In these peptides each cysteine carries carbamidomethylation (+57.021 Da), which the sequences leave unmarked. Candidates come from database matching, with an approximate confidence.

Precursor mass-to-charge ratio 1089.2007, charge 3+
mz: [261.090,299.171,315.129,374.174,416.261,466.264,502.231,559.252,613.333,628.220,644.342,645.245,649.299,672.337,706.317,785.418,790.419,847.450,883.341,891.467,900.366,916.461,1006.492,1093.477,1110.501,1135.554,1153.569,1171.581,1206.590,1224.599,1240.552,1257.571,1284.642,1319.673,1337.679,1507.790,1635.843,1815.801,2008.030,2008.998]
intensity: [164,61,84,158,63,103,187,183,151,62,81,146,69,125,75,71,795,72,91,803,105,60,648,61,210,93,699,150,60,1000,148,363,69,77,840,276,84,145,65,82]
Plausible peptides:
- NAESENPTGPIFP[Oxidation]M[Oxidation]IQGILAFDTPYNGLAR	medium
Measured neutral mass: 3264.580 Da
Marked peaks: 261.090 is internal P[Oxidation]M[Oxidation] | 299.171 is internal IQG | 315.129 is b3 | 374.174 is internal P[Oxidation]M[Oxidation]I | 416.261 is y4 | 466.264 is internal PTGPI | 502.231 is internal P[Oxidation]M[Oxidation]IQ | 559.252 is internal P[Oxidation]M[Oxidation]IQG | 613.333 is internal PTGPIF | 628.220 is b6-NH3 | 645.245 is b6 | 672.337 is internal P[Oxidation]M[Oxidation]IQGI | 790.419 is y7 | 883.341 is b9-NH3 | 891.467 is y8 | 900.366 is b9 | 1006.492 is y9 | 1093.477 is b11-NH3 | 1110.501 is b11 | 1135.554 is y10-H2O | 1153.569 is y10 | 1206.590 is y11-H2O | 1224.599 is y11 | 1240.552 is b12-NH3 | 1257.571 is b12 | 1319.673 is y12-H2O | 1337.679 is y12 | 1507.790 is y14 | 1635.843 is y15 | 1815.801 is b17 | 2008.998 is y18

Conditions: In terms of species, the sample is from Sordaria macrospora. Experimental condition: strain: R19027 (wild type); genotype: wild type; genome: PRJNA391581; material: mycelium; time: 7 days; medium: BMM liquid medium; method: trypsin digestion, pH 8. The digestion used trypsin.